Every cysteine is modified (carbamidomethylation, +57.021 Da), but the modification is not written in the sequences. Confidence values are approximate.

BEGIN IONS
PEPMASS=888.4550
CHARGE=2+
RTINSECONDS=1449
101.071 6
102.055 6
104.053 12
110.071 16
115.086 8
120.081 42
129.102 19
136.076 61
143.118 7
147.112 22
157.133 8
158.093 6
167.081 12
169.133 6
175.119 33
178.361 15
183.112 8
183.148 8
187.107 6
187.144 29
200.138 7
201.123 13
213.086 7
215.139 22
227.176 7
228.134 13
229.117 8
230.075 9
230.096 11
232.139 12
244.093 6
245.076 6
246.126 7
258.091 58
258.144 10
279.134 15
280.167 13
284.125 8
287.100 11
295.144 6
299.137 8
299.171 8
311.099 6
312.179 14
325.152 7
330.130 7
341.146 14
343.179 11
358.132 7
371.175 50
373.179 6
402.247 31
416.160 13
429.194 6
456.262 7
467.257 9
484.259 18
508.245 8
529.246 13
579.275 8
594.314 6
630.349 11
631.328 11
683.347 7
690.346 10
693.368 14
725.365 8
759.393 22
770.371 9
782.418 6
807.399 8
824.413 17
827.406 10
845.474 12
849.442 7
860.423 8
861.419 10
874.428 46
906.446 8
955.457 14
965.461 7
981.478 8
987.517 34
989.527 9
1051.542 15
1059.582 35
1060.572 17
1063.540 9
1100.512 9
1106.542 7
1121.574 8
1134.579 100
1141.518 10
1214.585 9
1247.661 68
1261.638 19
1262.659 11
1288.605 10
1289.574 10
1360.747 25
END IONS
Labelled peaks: 175.119 y1; 232.139 y2; 402.247 y4; 630.349 y6; 759.393 y7; 874.428 y8; 987.517 y9; 1134.579 y10; 1247.661 y11; 1360.747 y12; 416.160 b4; 529.246 b5; 158.093 y1-NH3; 228.134 a3; 371.175 int PCI; 429.194 int EIDA; 484.259 int PCII; 631.328 int PCIIF; 102.055 Imm-E; 120.081 Imm-F
Sequence: ASPCIIFIDEIDAVGR
Confidence in the match: very high
Runners-up: -
Modifications: only the fixed ones
Molecular formula: C78H126N20O25S
Precursor error: +1.7 ppm
Bond coverage: 10 of 15
Source protein: ATP-dependent zinc metalloprotease FtsH (ftsH, Q9KU86)
Residues: 247-262
Neutral mass: 1774.895 Da

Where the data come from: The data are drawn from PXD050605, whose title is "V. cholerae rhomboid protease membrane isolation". Sample origin: Vibrio cholerae O1 biovar El Tor str. N16961. Membrane fractions of Vibrio cholerae wild type, a glpG deletion mutant and an rssP insertion mutant were compared by label-free proteomics. The aim was to find proteins that need the rhomboid proteases GlpG or RssP for membrane localization. Recorded for this sample: strain: N16961; material: membrane fraction; fraction: gel band 10. The protease here was trypsin. The instrument in this experiment was Orbitrap Fusion Lumos.